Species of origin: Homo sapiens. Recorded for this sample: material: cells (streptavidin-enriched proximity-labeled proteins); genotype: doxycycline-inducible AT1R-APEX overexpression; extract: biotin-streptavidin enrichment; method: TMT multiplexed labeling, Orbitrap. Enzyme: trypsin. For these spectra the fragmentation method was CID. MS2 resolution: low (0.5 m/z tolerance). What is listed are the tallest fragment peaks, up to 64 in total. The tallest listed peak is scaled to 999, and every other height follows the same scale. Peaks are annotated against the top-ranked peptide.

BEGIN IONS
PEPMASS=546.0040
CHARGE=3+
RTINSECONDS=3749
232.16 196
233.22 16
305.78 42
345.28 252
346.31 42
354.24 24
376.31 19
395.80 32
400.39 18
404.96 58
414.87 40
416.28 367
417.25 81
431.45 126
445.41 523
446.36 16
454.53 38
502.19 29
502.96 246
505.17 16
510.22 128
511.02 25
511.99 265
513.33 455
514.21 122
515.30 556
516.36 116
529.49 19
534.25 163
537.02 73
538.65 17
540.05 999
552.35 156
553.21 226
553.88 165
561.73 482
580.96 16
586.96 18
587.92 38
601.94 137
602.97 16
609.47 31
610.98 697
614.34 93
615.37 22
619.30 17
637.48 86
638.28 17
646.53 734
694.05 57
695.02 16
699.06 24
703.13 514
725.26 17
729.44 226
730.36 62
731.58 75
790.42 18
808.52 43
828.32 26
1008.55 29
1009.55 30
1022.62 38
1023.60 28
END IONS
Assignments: 232.16 (y2); 345.28 (y3); 416.28 (y4); 515.30 (y5); 614.34 (y6); 729.44 (y7); 414.87 (y8++); 513.33 (b3); 808.52 (b6); 454.53 (b7++); 1022.62 (b8); 511.99 (b8++); 561.73 (b9++); 610.98 (b10++); 646.53 (b11++); 703.13 (b12++); 731.58 (b13++); 1008.55 (y10-H2O); 1009.55 (y10-NH3); 445.41 (b7-H2O++); 502.96 (b8-H2O++); 552.35 (b9-H2O++); 601.94 (b10-H2O++); 637.48 (b11-H2O++); 694.05 (b12-H2O++); 540.05 (prec-H2O+++); 417.25 (y4 13C); 514.21 (b3 13C); 516.36 (y5 13C); 615.37 (y6 13C); 730.36 (y7 13C); 1023.60 (b8 13C)
Candidates:
* [+229.1629]-AVLPPTVDVVALGR, secure
Precursor mass error: -1.3 ppm | Bond coverage: 9 of 13 | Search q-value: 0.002 | Organism: Homo sapiens | Measured neutral mass: 1634.990 Da